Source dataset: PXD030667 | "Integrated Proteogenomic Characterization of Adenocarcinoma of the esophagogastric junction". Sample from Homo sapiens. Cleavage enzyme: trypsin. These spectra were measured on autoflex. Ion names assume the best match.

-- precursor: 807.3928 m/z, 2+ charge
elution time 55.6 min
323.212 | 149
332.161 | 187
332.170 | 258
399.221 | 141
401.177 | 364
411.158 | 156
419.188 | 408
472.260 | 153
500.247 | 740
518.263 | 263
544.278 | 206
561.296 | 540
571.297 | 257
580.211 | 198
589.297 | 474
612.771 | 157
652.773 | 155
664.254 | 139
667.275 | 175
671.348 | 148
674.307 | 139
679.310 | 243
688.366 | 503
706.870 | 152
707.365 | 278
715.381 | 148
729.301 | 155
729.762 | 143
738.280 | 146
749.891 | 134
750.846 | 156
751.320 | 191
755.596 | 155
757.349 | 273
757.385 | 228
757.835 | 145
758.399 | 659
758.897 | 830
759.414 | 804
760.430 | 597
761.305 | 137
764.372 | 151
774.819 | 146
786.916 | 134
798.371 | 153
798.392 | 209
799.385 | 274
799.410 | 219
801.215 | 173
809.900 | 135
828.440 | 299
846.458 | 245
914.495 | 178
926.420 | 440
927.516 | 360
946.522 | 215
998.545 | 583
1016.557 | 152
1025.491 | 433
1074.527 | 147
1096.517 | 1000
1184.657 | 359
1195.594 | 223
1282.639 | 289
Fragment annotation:
m/z 332.161: b3
m/z 401.177: b4-18
m/z 419.188: b4
m/z 500.247: b5-18
m/z 518.263: b5
m/z 589.297: b6
m/z 688.366: b7
m/z 757.385: b8-98
m/z 758.399: prec-98^2+
m/z 758.897: prec-98^2+ M+1
m/z 759.414: y7
m/z 798.392: prec-18^2+
m/z 828.440: y8-98
m/z 926.420: y8
m/z 927.516: y9-98
m/z 998.545: y10-98
m/z 1025.491: y9
m/z 1096.517: y10
m/z 1184.657: y12-98
m/z 1195.594: y11
m/z 1282.639: y12
Rank 1: SPFSVAVS(+79.97)PSLDLSK
Probability: 0.90
Not ruled out: none
PTMs: phosphorylation on S8 | Formula: C69H113N16O26P | Theoretical neutral mass: 1612.7750 Da | Precursor error: -2.4 ppm | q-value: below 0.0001 | Protein match: Filamin-A (FLNA, P21333) | Protein positions: 959-973 | Measured neutral mass: 1612.771 Da